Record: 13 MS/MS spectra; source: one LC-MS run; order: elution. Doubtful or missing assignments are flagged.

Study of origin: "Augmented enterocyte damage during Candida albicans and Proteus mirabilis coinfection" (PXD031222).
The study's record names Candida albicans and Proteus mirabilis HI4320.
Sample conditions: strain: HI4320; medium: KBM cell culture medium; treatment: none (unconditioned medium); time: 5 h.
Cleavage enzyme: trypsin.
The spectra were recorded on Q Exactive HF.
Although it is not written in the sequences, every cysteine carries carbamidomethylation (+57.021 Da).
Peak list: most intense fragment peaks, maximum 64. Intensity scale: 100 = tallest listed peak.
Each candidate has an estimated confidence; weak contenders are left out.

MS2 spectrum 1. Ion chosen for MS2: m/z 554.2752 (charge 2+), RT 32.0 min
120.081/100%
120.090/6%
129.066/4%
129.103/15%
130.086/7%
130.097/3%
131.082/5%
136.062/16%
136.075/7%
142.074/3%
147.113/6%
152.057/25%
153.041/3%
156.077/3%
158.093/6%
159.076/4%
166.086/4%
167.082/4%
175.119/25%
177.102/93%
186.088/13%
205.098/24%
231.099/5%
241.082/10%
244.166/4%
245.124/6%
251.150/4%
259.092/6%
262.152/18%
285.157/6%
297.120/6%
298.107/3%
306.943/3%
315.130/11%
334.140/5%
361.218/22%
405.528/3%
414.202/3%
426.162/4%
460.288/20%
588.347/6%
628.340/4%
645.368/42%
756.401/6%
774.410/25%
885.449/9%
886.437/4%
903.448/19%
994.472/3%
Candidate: GFEEGQVVSR
Confidence: 0.99
Theoretical neutral mass: 1106.5356 Da
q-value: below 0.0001
Precursor neutral mass: 1106.536 Da
Interpreted peaks:
120.081/100% = Imm-F
120.090/6% = ?
129.066/4% = ?
129.103/15% = ?
130.086/7% = ?
130.097/3% = ?
131.082/5% = ?
136.062/16% = ?
136.075/7% = ?
142.074/3% = ?
147.113/6% = ?
152.057/25% = ?
153.041/3% = ?
156.077/3% = ?
158.093/6% = y1-NH3
159.076/4% = ?
166.086/4% = ?
167.082/4% = ?
175.119/25% = y1
177.102/93% = a2
186.088/13% = internal-GQ
205.098/24% = b2
231.099/5% = internal-EE-CO
241.082/10% = internal-EE-H2O
244.166/4% = ?
245.124/6% = y2-NH3
251.150/4% = ?
259.092/6% = internal-EE
262.152/18% = y2
285.157/6% = internal-GQV
297.120/6% = internal-EGQ-H2O
298.107/3% = ?
306.943/3% = ?
315.130/11% = internal-EGQ
334.140/5% = b3
361.218/22% = y3
405.528/3% = ?
414.202/3% = internal-EGQV
426.162/4% = ?
460.288/20% = y4
588.347/6% = y5
628.340/4% = y6-NH3
645.368/42% = y6
756.401/6% = y7-H2O
774.410/25% = y7
885.449/9% = y8-H2O
886.437/4% = ?
903.448/19% = y8
994.472/3% = ?

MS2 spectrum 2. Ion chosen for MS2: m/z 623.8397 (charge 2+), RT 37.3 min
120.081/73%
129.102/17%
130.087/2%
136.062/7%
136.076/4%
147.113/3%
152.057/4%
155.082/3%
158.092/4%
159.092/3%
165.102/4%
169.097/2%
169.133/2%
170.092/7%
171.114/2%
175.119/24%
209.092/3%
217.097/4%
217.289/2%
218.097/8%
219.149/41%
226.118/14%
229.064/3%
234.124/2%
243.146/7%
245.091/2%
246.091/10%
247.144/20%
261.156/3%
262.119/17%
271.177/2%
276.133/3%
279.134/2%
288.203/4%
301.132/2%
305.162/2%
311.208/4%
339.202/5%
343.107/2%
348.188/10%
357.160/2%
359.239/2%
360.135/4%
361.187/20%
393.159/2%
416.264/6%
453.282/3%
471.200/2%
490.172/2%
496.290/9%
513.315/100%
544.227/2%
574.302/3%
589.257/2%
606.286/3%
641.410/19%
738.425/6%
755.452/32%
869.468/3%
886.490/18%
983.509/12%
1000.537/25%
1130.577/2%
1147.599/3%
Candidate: VFNMNKPGALR
Confidence: 0.99
Theoretical neutral mass: 1245.6652 Da
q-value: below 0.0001
Precursor neutral mass: 1245.665 Da
Interpreted peaks:
120.081/73% = Imm-F
129.102/17% = ?
130.087/2% = ?
136.062/7% = ?
136.076/4% = ?
147.113/3% = ?
152.057/4% = ?
155.082/3% = internal-PG
158.092/4% = y1-NH3
159.092/3% = ?
165.102/4% = ?
169.097/2% = ?
169.133/2% = ?
170.092/7% = ?
171.114/2% = ?
175.119/24% = y1
209.092/3% = ?
217.097/4% = ?
217.289/2% = ?
218.097/8% = internal-NM-CO
219.149/41% = a2
226.118/14% = internal-PGA
229.064/3% = ?
234.124/2% = internal-FN-CO
243.146/7% = internal-NK
245.091/2% = ?
246.091/10% = internal-NM
247.144/20% = b2
261.156/3% = ?
262.119/17% = internal-FN
271.177/2% = y2-NH3
276.133/3% = ?
279.134/2% = ?
288.203/4% = y2
301.132/2% = ?
305.162/2% = ?
311.208/4% = ?
339.202/5% = internal-PGAL
343.107/2% = ?
348.188/10% = ?
357.160/2% = ?
359.239/2% = y3
360.135/4% = internal-NMN
361.187/20% = b3
393.159/2% = internal-FNM
416.264/6% = y4
453.282/3% = ?
471.200/2% = ?
490.172/2% = ?
496.290/9% = y5-NH3
513.315/100% = y5
544.227/2% = ?
574.302/3% = y10++
589.257/2% = ?
606.286/3% = ?
641.410/19% = y6
738.425/6% = y7-NH3
755.452/32% = y7
869.468/3% = y8-NH3
886.490/18% = y8
983.509/12% = y9-NH3
1000.537/25% = y9
1130.577/2% = y10-NH3
1147.599/3% = y10

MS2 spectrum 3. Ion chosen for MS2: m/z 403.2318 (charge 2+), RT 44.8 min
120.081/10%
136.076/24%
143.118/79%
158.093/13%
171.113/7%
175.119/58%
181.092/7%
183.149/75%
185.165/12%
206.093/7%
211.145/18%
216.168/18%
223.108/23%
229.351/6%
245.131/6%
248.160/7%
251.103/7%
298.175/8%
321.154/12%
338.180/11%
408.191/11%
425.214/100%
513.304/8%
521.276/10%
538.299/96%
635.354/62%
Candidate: GLPLSYR
Confidence: 0.99
Theoretical neutral mass: 804.4494 Da
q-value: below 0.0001
Precursor neutral mass: 804.449 Da
Interpreted peaks:
120.081/10% = ?
136.076/24% = Imm-Y
143.118/79% = a2
158.093/13% = y1-NH3
171.113/7% = b2
175.119/58% = y1
181.092/7% = ?
183.149/75% = internal-LP-CO
185.165/12% = ?
206.093/7% = ?
211.145/18% = internal-LP
216.168/18% = ?
223.108/23% = internal-SY-CO
229.351/6% = ?
245.131/6% = ?
248.160/7% = ?
251.103/7% = internal-SY
298.175/8% = internal-PLS
321.154/12% = y2-NH3
338.180/11% = y2
408.191/11% = y3-NH3
425.214/100% = y3
513.304/8% = ?
521.276/10% = y4-NH3
538.299/96% = y4
635.354/62% = y5

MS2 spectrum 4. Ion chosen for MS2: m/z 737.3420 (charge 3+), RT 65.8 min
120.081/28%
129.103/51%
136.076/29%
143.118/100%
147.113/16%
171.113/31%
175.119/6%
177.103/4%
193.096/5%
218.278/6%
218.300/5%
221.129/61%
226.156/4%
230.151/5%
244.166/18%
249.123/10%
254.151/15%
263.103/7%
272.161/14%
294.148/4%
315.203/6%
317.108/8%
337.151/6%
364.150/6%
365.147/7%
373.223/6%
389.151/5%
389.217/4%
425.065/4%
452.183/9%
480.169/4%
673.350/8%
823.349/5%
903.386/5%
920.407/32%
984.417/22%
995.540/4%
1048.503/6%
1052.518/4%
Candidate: GITFDSGGYSIKPSSSMNSM(ox)K
Confidence: 0.65
Other contenders: GITFDSGGYSIKPSSSM(ox)NSMK (0.25)
Same sequence; the site is what is uncertain.
Precursor neutral mass: 2209.004 Da
Interpreted peaks for the first candidate:
120.081/28% = Imm-F
129.103/51% = y1-H2O
136.076/29% = Imm-Y
143.118/100% = a2
147.113/16% = y1
171.113/31% = b2
175.119/6% = ?
177.103/4% = ?
193.096/5% = ?
218.278/6% = ?
218.300/5% = ?
221.129/61% = internal-TF-CO
226.156/4% = internal-KP
230.151/5% = y2-CH4SO
244.166/18% = a3
249.123/10% = internal-TF
254.151/15% = b3-H2O
263.103/7% = internal-FD
272.161/14% = b3
294.148/4% = y2
315.203/6% = ?
317.108/8% = internal-DSGG
337.151/6% = ?
364.150/6% = y3-NH3
365.147/7% = internal-SGGY
373.223/6% = ?
389.151/5% = ?
389.217/4% = ?
425.065/4% = ?
452.183/9% = ?
480.169/4% = ?
673.350/8% = ?
823.349/5% = ?
903.386/5% = ?
920.407/32% = ?
984.417/22% = y9
995.540/4% = ?
1048.503/6% = y10-CH4SO
1052.518/4% = ?

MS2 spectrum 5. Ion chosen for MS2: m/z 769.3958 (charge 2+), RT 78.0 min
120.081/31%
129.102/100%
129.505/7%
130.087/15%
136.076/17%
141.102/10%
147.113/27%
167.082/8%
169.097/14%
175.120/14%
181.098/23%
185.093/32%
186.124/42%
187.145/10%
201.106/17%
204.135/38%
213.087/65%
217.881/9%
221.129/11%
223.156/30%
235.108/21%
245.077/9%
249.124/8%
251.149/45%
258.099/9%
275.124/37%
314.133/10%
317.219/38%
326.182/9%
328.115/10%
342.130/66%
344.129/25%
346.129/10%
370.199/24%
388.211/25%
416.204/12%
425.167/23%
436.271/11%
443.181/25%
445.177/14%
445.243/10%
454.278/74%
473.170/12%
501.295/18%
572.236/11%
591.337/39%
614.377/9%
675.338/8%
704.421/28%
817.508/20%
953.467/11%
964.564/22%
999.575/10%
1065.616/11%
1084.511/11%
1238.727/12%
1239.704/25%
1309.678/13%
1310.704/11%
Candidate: MPDETFLLHHLGK
Confidence: 0.99
Theoretical neutral mass: 1536.7759 Da
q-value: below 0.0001
Precursor neutral mass: 1536.777 Da
Interpreted peaks:
120.081/31% = Imm-F
129.102/100% = y1-H2O
129.505/7% = ?
130.087/15% = y1-NH3
136.076/17% = ?
141.102/10% = ?
147.113/27% = y1
167.082/8% = ?
169.097/14% = ?
175.120/14% = ?
181.098/23% = ?
185.093/32% = ?
186.124/42% = y2-H2O
187.145/10% = ?
201.106/17% = a2
204.135/38% = y2
213.087/65% = ?
217.881/9% = ?
221.129/11% = ?
223.156/30% = ?
235.108/21% = ?
245.077/9% = ?
249.124/8% = ?
251.149/45% = ?
258.099/9% = ?
275.124/37% = ?
314.133/10% = ?
317.219/38% = y3
326.182/9% = ?
328.115/10% = ?
342.130/66% = internal-PDE
344.129/25% = b3
346.129/10% = ?
370.199/24% = ?
388.211/25% = internal-LHH
416.204/12% = ?
425.167/23% = ?
436.271/11% = ?
443.181/25% = internal-PDET
445.177/14% = a4
445.243/10% = ?
454.278/74% = y4
473.170/12% = b4
501.295/18% = internal-LLHH
572.236/11% = ?
591.337/39% = y5
614.377/9% = ?
675.338/8% = ?
704.421/28% = y6
817.508/20% = y7
953.467/11% = ?
964.564/22% = y8
999.575/10% = ?
1065.616/11% = y9
1084.511/11% = b9
1238.727/12% = ?
1239.704/25% = ?
1309.678/13% = y11
1310.704/11% = ?

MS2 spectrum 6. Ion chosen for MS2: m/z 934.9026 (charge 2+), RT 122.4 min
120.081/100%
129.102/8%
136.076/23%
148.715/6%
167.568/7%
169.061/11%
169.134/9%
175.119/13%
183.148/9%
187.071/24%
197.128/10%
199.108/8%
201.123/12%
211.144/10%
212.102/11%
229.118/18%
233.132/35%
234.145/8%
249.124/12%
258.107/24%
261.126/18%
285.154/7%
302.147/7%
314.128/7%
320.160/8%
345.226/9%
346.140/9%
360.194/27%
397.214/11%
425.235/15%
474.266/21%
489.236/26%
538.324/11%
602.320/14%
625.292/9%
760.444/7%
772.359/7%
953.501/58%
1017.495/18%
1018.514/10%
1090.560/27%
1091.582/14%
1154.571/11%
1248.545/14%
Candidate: EGAFTDPESYFNNYSK
Confidence: 0.90
Theoretical neutral mass: 1867.7901 Da
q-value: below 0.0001
Precursor neutral mass: 1867.791 Da
Interpreted peaks:
120.081/100% = Imm-F
129.102/8% = y1-H2O
136.076/23% = Imm-Y
148.715/6% = ?
167.568/7% = ?
169.061/11% = b2-H2O
169.134/9% = ?
175.119/13% = ?
183.148/9% = ?
187.071/24% = b2
197.128/10% = ?
199.108/8% = ?
201.123/12% = ?
211.144/10% = ?
212.102/11% = ?
229.118/18% = ?
233.132/35% = ?
234.145/8% = y2
249.124/12% = ?
258.107/24% = b3
261.126/18% = ?
285.154/7% = ?
302.147/7% = internal-AFT-H2O
314.128/7% = ?
320.160/8% = internal-AFT
345.226/9% = ?
346.140/9% = ?
360.194/27% = ?
397.214/11% = ?
425.235/15% = ?
474.266/21% = ?
489.236/26% = ?
538.324/11% = ?
602.320/14% = ?
625.292/9% = y5
760.444/7% = ?
772.359/7% = y6
953.501/58% = ?
1017.495/18% = ?
1018.514/10% = ?
1090.560/27% = ?
1091.582/14% = ?
1154.571/11% = ?
1248.545/14% = y10

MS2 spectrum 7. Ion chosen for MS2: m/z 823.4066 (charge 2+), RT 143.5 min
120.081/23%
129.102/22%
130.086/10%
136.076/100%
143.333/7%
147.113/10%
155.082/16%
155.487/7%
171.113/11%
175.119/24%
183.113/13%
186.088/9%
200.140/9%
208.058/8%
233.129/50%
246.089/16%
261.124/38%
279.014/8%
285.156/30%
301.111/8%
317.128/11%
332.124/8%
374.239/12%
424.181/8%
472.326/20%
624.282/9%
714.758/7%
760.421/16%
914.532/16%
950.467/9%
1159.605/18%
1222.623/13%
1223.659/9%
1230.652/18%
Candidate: YPYFDSLSLADNIK
Confidence: 0.90
Theoretical neutral mass: 1644.8035 Da
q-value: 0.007
Precursor neutral mass: 1644.799 Da
Interpreted peaks:
120.081/23% = Imm-F
129.102/22% = y1-H2O
130.086/10% = y1-NH3
136.076/100% = Imm-Y
143.333/7% = ?
147.113/10% = y1
155.082/16% = ?
155.487/7% = ?
171.113/11% = ?
175.119/24% = ?
183.113/13% = ?
186.088/9% = ?
200.140/9% = ?
208.058/8% = ?
233.129/50% = a2
246.089/16% = ?
261.124/38% = b2
279.014/8% = ?
285.156/30% = ?
301.111/8% = ?
317.128/11% = ?
332.124/8% = ?
374.239/12% = y3
424.181/8% = b3
472.326/20% = ?
624.282/9% = ?
714.758/7% = ?
760.421/16% = y7
914.532/16% = ?
950.467/9% = ?
1159.605/18% = ?
1222.623/13% = y11
1223.659/9% = ?
1230.652/18% = ?

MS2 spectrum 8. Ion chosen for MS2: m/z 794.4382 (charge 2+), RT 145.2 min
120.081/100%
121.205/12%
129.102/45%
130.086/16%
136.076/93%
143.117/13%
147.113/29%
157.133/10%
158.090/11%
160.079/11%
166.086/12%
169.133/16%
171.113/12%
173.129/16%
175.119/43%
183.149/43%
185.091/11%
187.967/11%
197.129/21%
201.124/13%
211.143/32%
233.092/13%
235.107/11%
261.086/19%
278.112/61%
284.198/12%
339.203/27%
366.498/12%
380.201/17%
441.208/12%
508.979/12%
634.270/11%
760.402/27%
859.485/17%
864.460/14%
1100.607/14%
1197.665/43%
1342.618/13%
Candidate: YNIPLQVCVAAALR
Confidence: 0.90
Theoretical neutral mass: 1586.8603 Da
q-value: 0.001
Precursor neutral mass: 1586.862 Da
Interpreted peaks:
120.081/100% = ?
121.205/12% = ?
129.102/45% = ?
130.086/16% = ?
136.076/93% = Imm-Y
143.117/13% = ?
147.113/29% = ?
157.133/10% = ?
158.090/11% = y1-NH3
160.079/11% = ?
166.086/12% = ?
169.133/16% = ?
171.113/12% = ?
173.129/16% = ?
175.119/43% = y1
183.149/43% = ?
185.091/11% = ?
187.967/11% = ?
197.129/21% = ?
201.124/13% = ?
211.143/32% = ?
233.092/13% = ?
235.107/11% = ?
261.086/19% = b2-NH3
278.112/61% = b2
284.198/12% = ?
339.203/27% = internal-PLQ
366.498/12% = ?
380.201/17% = ?
441.208/12% = ?
508.979/12% = ?
634.270/11% = ?
760.402/27% = y7
859.485/17% = y8
864.460/14% = ?
1100.607/14% = y10
1197.665/43% = y11
1342.618/13% = ?

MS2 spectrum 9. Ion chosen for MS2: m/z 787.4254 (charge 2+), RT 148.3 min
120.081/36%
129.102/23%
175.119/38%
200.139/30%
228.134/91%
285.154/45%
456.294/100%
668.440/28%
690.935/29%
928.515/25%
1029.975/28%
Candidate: NLGLM(ox)TMELVPALR
Confidence: 0.85
Other contenders: NLGLMTM(ox)ELVPALR (0.05)
Same sequence; the site is what is uncertain.
Theoretical neutral mass: 1572.8368 Da
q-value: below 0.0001
Precursor neutral mass: 1572.836 Da
Interpreted peaks for the first candidate:
120.081/36% = ?
129.102/23% = ?
175.119/38% = y1
200.139/30% = a2
228.134/91% = b2
285.154/45% = b3
456.294/100% = y4
668.440/28% = y6
690.935/29% = ?
928.515/25% = y8
1029.975/28% = ?

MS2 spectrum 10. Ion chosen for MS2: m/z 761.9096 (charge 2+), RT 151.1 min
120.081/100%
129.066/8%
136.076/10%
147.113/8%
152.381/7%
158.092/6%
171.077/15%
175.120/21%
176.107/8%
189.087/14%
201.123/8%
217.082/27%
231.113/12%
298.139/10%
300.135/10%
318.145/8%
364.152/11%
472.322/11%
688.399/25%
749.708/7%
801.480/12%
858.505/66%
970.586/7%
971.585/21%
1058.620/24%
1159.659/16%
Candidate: TDFTSLGLSEALLR
Confidence: 0.99
Theoretical neutral mass: 1521.8039 Da
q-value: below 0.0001
Precursor neutral mass: 1521.805 Da
Interpreted peaks:
120.081/100% = Imm-F
129.066/8% = ?
136.076/10% = ?
147.113/8% = ?
152.381/7% = ?
158.092/6% = y1-NH3
171.077/15% = ?
175.120/21% = y1
176.107/8% = ?
189.087/14% = a2
201.123/8% = internal-SL
217.082/27% = b2
231.113/12% = ?
298.139/10% = ?
300.135/10% = ?
318.145/8% = ?
364.152/11% = b3
472.322/11% = y4
688.399/25% = y6
749.708/7% = ?
801.480/12% = y7
858.505/66% = y8
970.586/7% = ?
971.585/21% = y9
1058.620/24% = y10
1159.659/16% = y11

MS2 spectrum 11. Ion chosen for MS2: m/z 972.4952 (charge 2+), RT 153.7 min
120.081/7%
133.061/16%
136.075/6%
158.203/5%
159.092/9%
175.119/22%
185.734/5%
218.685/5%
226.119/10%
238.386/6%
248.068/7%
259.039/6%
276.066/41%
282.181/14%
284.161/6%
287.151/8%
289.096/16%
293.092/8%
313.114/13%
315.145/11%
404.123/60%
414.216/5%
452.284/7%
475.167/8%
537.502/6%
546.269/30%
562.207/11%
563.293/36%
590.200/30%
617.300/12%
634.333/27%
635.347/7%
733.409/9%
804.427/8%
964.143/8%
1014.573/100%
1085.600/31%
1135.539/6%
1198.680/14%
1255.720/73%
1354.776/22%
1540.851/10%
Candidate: DCQWVGLAPLAVAPQYR
Confidence: 0.99
Theoretical neutral mass: 1942.9724 Da
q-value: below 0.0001
Precursor neutral mass: 1942.976 Da
Interpreted peaks:
120.081/7% = ?
133.061/16% = ?
136.075/6% = Imm-Y
158.203/5% = ?
159.092/9% = Imm-W
175.119/22% = y1
185.734/5% = ?
218.685/5% = ?
226.119/10% = internal-PQ
238.386/6% = ?
248.068/7% = a2
259.039/6% = ?
276.066/41% = b2
282.181/14% = internal-LAP
284.161/6% = ?
287.151/8% = internal-QW-CO
289.096/16% = internal-CQ
293.092/8% = ?
313.114/13% = ?
315.145/11% = internal-QW
404.123/60% = b3
414.216/5% = internal-QWV
452.284/7% = internal-PLAVA
475.167/8% = ?
537.502/6% = ?
546.269/30% = y4-NH3
562.207/11% = a4
563.293/36% = y4
590.200/30% = b4
617.300/12% = y5-NH3
634.333/27% = y5
635.347/7% = ?
733.409/9% = y6
804.427/8% = y7
964.143/8% = ?
1014.573/100% = y9
1085.600/31% = y10
1135.539/6% = ?
1198.680/14% = y11
1255.720/73% = y12
1354.776/22% = y13
1540.851/10% = y14

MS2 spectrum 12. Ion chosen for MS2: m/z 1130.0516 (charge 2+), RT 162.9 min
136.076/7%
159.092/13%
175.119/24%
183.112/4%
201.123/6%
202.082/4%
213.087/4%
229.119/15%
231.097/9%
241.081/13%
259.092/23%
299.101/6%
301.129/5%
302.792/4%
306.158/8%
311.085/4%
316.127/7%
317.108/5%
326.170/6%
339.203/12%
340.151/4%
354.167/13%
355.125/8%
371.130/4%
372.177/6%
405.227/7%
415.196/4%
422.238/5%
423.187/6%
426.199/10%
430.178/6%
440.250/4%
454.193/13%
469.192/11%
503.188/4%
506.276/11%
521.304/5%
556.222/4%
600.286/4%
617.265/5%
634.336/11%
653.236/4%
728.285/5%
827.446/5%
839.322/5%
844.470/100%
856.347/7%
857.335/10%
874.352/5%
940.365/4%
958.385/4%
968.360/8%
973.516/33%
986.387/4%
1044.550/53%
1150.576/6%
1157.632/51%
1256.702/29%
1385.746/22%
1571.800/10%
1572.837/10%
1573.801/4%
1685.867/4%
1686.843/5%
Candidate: EELDSNWEVLAEPIQTVMR
Confidence: 0.99
Theoretical neutral mass: 2258.0889 Da
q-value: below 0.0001
Precursor neutral mass: 2258.089 Da
Interpreted peaks:
136.076/7% = ?
159.092/13% = Imm-W
175.119/24% = y1
183.112/4% = internal-TV-H2O
201.123/6% = internal-TV
202.082/4% = internal-SN
213.087/4% = ?
229.119/15% = internal-LD
231.097/9% = a2
241.081/13% = b2-H2O
259.092/23% = b2
299.101/6% = internal-DSN-H2O
301.129/5% = internal-NW
302.792/4% = ?
306.158/8% = y2
311.085/4% = ?
316.127/7% = internal-WE
317.108/5% = internal-DSN
326.170/6% = ?
339.203/12% = internal-PIQ
340.151/4% = ?
354.167/13% = b3-H2O
355.125/8% = ?
371.130/4% = ?
372.177/6% = b3
405.227/7% = y3
415.196/4% = internal-WEV
422.238/5% = ?
423.187/6% = ?
426.199/10% = ?
430.178/6% = ?
440.250/4% = internal-PIQT
454.193/13% = ?
469.192/11% = b4-H2O
503.188/4% = internal-DSNW
506.276/11% = y4
521.304/5% = ?
556.222/4% = b5-H2O
600.286/4% = ?
617.265/5% = ?
634.336/11% = y5
653.236/4% = ?
728.285/5% = ?
827.446/5% = y7-NH3
839.322/5% = ?
844.470/100% = y7
856.347/7% = b7-H2O
857.335/10% = b7-NH3
874.352/5% = b7
940.365/4% = ?
958.385/4% = ?
968.360/8% = ?
973.516/33% = y8
986.387/4% = ?
1044.550/53% = y9
1150.576/6% = ?
1157.632/51% = y10
1256.702/29% = y11
1385.746/22% = y12
1571.800/10% = ?
1572.837/10% = ?
1573.801/4% = ?
1685.867/4% = y14
1686.843/5% = ?

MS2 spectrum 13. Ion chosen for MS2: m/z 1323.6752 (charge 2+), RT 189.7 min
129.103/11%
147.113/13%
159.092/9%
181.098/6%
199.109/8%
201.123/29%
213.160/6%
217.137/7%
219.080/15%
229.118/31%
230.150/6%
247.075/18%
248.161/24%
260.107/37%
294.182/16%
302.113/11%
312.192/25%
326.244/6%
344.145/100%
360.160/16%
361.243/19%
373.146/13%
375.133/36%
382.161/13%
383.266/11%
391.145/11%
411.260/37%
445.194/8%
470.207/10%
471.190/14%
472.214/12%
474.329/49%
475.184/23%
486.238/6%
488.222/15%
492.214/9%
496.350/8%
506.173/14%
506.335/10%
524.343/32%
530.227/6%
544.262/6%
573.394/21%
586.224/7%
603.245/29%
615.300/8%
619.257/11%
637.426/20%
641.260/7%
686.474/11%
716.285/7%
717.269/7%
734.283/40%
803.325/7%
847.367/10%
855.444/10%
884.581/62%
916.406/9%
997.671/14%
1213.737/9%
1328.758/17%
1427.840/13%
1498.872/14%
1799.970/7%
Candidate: DLDMQMIDWAVDSELPTLVLLTK
Confidence: 0.99
Theoretical neutral mass: 2645.3332 Da
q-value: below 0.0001
Precursor neutral mass: 2645.336 Da
Interpreted peaks:
129.103/11% = y1-H2O
147.113/13% = y1
159.092/9% = Imm-W
181.098/6% = internal-PT-H2O
199.109/8% = internal-PT
201.123/29% = a2
213.160/6% = internal-LV
217.137/7% = ?
219.080/15% = internal-DM-CO
229.118/31% = b2
230.150/6% = y2-H2O
247.075/18% = internal-DM
248.161/24% = y2
260.107/37% = internal-MQ
294.182/16% = internal-LPT-H2O
302.113/11% = internal-DW
312.192/25% = internal-LPT
326.244/6% = internal-LVL
344.145/100% = b3
360.160/16% = internal-LDM
361.243/19% = y3
373.146/13% = ?
375.133/36% = internal-DMQ
382.161/13% = ?
383.266/11% = ?
391.145/11% = internal-MQM
411.260/37% = internal-PTLV
445.194/8% = internal-DSEL
470.207/10% = ?
471.190/14% = ?
472.214/12% = ?
474.329/49% = y4
475.184/23% = b4
486.238/6% = ?
488.222/15% = ?
492.214/9% = ?
496.350/8% = ?
506.173/14% = internal-DMQM
506.335/10% = ?
524.343/32% = internal-PTLVL
530.227/6% = ?
544.262/6% = ?
573.394/21% = y5
586.224/7% = b5-NH3
603.245/29% = b5
615.300/8% = ?
619.257/11% = ?
637.426/20% = internal-PTLVLL
641.260/7% = ?
686.474/11% = y6
716.285/7% = ?
717.269/7% = ?
734.283/40% = b6
803.325/7% = ?
847.367/10% = b7
855.444/10% = ?
884.581/62% = y8
916.406/9% = ?
997.671/14% = y9
1213.737/9% = y11
1328.758/17% = y12
1427.840/13% = y13
1498.872/14% = y14
1799.970/7% = y16